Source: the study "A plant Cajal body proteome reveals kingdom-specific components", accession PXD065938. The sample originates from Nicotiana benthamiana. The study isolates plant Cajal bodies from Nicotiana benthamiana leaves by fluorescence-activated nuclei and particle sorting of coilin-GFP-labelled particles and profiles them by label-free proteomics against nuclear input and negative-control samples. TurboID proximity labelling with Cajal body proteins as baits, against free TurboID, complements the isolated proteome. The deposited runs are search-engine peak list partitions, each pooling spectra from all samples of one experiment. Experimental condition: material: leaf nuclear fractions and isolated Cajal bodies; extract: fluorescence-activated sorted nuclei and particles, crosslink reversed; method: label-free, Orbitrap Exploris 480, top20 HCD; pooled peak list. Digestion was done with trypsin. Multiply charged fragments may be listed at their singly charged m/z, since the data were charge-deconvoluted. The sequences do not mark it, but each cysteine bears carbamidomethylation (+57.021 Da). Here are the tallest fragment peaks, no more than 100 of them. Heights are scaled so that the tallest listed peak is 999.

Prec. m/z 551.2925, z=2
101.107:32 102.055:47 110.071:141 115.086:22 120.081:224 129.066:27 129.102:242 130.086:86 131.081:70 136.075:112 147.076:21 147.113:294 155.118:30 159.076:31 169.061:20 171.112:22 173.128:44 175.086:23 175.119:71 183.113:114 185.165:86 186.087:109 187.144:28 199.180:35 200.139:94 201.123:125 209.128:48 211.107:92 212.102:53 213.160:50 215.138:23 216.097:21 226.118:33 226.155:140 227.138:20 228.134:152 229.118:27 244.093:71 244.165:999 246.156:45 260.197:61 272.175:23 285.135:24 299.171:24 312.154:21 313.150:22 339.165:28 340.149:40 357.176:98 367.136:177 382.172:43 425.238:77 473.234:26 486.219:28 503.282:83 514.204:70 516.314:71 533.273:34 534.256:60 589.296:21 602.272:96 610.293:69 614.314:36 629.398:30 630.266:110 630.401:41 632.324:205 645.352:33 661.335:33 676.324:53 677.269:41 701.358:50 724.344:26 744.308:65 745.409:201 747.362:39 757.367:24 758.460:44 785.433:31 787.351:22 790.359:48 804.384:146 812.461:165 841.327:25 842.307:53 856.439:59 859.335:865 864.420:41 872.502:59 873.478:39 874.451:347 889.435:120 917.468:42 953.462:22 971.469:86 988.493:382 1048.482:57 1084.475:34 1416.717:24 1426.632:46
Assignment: INELENELK, secure
Chemical formula: C47H80N12O18; Error: -0.8 ppm; Explained intensity: 30%; Backbone bonds with an ion: 7 of 8; Precursor neutral mass: 1100.570 Da
Assignments: 101.107 Imm-K, 102.055 Imm-E, 129.102 y1-H2O, 130.086 y1-NH3, 147.113 y1, 200.139 a2, 211.107 b2-NH3, 228.134 b2, 260.197 y2, 339.165 b3-H2O, 340.149 b3-NH3, 357.176 b3, 486.219 internal NELE, 503.282 y4, 614.314 y5-H2O, 632.324 y5, 745.409 y6, 856.439 y7-H2O, 874.451 y7, 971.469 y8-NH3, 988.493 y8